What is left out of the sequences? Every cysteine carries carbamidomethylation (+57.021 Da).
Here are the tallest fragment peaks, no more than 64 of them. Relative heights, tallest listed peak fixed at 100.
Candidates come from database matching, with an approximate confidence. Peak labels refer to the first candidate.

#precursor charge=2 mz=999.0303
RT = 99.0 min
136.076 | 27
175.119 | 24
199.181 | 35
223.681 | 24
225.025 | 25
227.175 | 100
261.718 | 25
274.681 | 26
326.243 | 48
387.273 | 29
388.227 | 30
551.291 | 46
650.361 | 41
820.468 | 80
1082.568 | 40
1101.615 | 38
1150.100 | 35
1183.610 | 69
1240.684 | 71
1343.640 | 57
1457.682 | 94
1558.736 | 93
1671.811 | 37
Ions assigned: 136.076 (Y immonium), 175.119 (y1), 199.181 (a2), 227.175 (b2), 326.243 (b3), 388.227 (y3), 551.291 (y4), 650.361 (y5), 820.468 (y7), 1082.568 (y9), 1183.610 (y10), 1343.640 (y11), 1457.682 (y12), 1558.736 (y13), 1671.811 (y14)
Proposed peptides:
#1 LLVLTNCTFDGIVYNVR (confidence 99%)
Calculated monoisotopic mass: 1996.0452 Da; Precursor error: +0.4 ppm; Cleavages seen: 12 of 16; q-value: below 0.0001; Source protein: Arginine decarboxylase (TGME49_280700, A0A125YK43); Protein positions: 628-644; Species: Toxoplasma gondii; Precursor neutral mass: 1996.046 Da

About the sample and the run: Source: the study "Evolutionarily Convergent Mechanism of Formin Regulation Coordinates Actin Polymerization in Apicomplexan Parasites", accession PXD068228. The sample was obtained from Toxoplasma gondii ME49. The sample: strain: ME49; extract: in-gel tryptic digest. Protein cleavage by trypsin. MS used: Orbitrap Eclipse.